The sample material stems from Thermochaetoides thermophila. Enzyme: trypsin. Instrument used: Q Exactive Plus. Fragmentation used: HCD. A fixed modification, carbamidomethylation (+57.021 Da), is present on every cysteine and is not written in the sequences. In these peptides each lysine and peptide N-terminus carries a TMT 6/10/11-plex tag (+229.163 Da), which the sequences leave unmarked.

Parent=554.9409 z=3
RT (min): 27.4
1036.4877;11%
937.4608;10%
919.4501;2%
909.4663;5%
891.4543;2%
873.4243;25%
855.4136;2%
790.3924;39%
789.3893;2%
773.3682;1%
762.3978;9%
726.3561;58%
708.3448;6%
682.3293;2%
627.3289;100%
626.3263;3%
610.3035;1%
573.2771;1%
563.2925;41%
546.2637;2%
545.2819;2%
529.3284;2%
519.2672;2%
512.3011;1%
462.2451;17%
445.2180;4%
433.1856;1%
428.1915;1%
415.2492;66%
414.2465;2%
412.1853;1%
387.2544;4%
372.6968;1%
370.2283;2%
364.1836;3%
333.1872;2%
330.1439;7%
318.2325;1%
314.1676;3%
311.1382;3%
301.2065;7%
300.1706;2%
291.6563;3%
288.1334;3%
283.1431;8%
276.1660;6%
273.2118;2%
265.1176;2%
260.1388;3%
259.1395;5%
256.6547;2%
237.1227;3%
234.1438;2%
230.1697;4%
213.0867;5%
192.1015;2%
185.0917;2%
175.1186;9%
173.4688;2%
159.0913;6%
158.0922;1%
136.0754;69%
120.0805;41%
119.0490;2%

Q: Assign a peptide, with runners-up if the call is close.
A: {"ANPDYFYTWTR": "firm"}

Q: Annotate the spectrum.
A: 120.0805 = imm F, 136.0754 = imm Y, 158.0922 = y(1)-NH3, 159.0913 = imm W, 175.1186 = y(1), 185.0917 = int. PD-CO, 213.0867 = int. PD, 230.1697 = intact tag, 237.1227 = int. YT-CO, 259.1395 = y(2)-NH3, 260.1388 = int. TW-CO, 265.1176 = int. YT, 273.2118 = a(1), 276.1660 = y(2), 283.1431 = int. YF-CO, 288.1334 = int. TW, 301.2065 = b(1), 311.1382 = int. YF, 387.2544 = a(2), 412.1853 = int. FYT, 415.2492 = b(2), 445.2180 = y(3)-NH3, 462.2451 = y(3), 512.3011 = b(3), 545.2819 = y(4)-H2O, 546.2637 = y(4)-NH3, 563.2925 = y(4), 610.3035 = b(4)-NH3, 627.3289 = b(4), 708.3448 = y(5)-H2O, 726.3561 = y(5), 762.3978 = a(5), 773.3682 = b(5)-NH3, 790.3924 = b(5), 855.4136 = y(6)-H2O, 873.4243 = y(6), 909.4663 = a(6), 919.4501 = b(6)-H2O, 937.4608 = b(6), 1036.4877 = y(7)